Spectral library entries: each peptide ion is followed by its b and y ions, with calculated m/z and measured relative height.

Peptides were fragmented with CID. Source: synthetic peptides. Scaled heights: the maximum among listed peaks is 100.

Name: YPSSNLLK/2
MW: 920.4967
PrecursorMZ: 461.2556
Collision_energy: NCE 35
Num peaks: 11
147.113 4 y1
260.197 2 y2
261.123 21 b2
348.155 2 b3
379.724 100 y7(2+)
487.324 1 y4
574.356 5 y5
661.388 62 y6
662.314 22 b6
758.441 32 y7
775.398 5 b7

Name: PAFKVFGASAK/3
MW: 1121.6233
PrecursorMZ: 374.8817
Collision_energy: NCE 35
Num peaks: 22
147.113 6 y1
169.097 12 b2
218.150 2 y2
222.634 3 b4(2+)
272.168 13 b5(2+)
290.658 17 y6(2+)
305.182 5 y3
316.166 6 b3
340.192 6 y7(2+)
345.702 13 b6(2+)
404.240 11 y8(2+)
409.732 1 b8(2+)
433.241 43 y5
444.261 18 b4
453.248 4 b9(2+)
477.774 51 y9(2+)
488.766 5 b10(2+)
513.293 100 y10(2+)
543.329 5 b5
580.309 29 y6
679.377 15 y7
807.472 2 y8

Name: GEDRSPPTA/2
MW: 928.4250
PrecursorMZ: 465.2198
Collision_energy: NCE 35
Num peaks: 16
187.071 4 b2
288.155 12 y3
302.098 3 b3
321.646 3 b6(2+)
370.172 30 b7(2+)
372.188 3 y7(2+)
385.208 24 y4
420.696 100 b8(2+)
458.199 10 b4
472.240 3 y5
545.231 25 b5
628.341 3 y6
642.284 7 b6
739.337 1 b7
743.368 10 y7
840.385 4 b8

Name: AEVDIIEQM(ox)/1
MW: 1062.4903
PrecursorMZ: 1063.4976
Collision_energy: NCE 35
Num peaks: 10
415.182 7 b4
423.154 18 y3
528.266 32 b5
536.238 47 y4
641.350 52 b6
649.323 12 y5
764.349 12 y6
770.393 70 b7
863.418 16 y7
898.452 100 b8